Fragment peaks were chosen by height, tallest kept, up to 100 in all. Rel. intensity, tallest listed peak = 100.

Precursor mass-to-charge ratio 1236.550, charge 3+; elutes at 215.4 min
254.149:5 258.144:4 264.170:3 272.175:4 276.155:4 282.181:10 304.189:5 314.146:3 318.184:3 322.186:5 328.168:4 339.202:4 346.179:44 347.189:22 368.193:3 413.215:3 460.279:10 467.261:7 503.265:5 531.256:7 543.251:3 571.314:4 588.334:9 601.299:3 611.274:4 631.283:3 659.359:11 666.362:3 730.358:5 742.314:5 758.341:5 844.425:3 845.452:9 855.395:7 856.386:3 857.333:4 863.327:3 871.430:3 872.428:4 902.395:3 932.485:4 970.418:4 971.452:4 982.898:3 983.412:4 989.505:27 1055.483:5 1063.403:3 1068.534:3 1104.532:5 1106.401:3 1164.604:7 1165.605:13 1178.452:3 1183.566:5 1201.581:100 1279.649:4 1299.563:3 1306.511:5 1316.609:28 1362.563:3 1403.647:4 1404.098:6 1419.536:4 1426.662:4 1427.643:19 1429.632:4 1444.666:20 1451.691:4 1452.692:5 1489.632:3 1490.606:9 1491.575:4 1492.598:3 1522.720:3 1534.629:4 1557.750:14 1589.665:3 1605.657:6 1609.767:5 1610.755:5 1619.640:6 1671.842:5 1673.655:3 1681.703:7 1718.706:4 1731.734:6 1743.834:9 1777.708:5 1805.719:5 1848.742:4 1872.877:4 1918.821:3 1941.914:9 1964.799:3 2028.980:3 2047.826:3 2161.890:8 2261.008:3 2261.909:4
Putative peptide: M[+15.9949]VVGGAQAGDAGTYHC[+58.0055]TAAEWIQDPDGSWAQIAEK, probability 0.99
Formula: C159H235N43O56S2
Explained intensity: 58%
Cleavages seen: 18 of 34
Source protein: Immunoglobulin superfamily member 8 (IGSF8, A0A5F4WKF3)
Identified fragments: y2-18 258.144 | y2 276.155 | b3-64 282.181 | GGAQ internal 314.146 | a3 318.184 | b3-18 328.168 | b4-64 339.202 | b3 346.179 | y3 347.189 | y4 460.279 | b6-64 467.261 | a6 503.265 | b6 531.256 | y5-17 571.314 | y5 588.334 | y11^2 601.299 | b8 730.358 | y7 845.452 | y15^2 872.428 | b10 902.395 | y8 932.485 | b20^2 982.898 | y9 989.505 | y10 1104.532 | y11-18 1183.566 | y11 1201.581 | y12-17 1299.563 | y12 1316.609 | y13-18 1426.662 | y13-17 1427.643 | y13 1444.666 | y27^2 1489.632 | y14 1557.750 | y15 1743.834 | y16 1872.877 | b20 1964.799

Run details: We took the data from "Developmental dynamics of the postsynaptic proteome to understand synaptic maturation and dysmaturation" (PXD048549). Species listed for the study: Callithrix jacchus and Mus musculus. Experimental condition: health: normal; time: adult; extract: postsynaptic density fraction. Enzyme: trypsin. Precursors were fragmented using HCD; instrument: Q Exactive HF-X.